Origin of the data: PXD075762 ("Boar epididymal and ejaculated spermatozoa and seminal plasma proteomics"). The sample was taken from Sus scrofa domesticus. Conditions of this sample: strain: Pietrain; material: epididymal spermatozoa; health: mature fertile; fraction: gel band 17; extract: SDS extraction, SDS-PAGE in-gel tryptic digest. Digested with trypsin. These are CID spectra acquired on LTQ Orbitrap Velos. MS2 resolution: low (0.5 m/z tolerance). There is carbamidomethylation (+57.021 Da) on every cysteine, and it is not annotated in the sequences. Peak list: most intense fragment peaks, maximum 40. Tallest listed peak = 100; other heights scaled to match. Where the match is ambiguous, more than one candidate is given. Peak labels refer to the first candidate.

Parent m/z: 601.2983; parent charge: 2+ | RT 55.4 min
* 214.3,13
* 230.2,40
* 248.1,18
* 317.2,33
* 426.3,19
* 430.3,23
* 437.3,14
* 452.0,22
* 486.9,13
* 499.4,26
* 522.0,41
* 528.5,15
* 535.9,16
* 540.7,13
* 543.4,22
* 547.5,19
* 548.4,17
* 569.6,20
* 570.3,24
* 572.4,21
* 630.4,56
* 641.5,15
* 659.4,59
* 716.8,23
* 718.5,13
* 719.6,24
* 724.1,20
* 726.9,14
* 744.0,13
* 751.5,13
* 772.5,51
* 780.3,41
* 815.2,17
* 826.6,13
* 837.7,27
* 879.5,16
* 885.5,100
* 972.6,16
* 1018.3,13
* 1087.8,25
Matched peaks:
230.2: y2 +PN
317.2: y3 +S
430.3: y4 +L
543.4: y5 +I
630.4: y6 +S
826.6: y8 +PV
248.1: b2 +CS
572.4: b5 +QPV
659.4: b6 +S
772.5: b7 +I
885.5: b8 +L
972.6: b9 +S
Rank 1: CSQPVSILSPN
Certainty: 99%
Alternative assignments: none
Modified residues: only the fixed ones; Chemical formula: C50H84N14O18S; Theoretical neutral mass: 1200.5809 Da; Share of listed intensity explained: 45%; Bonds covered: 7 of 10; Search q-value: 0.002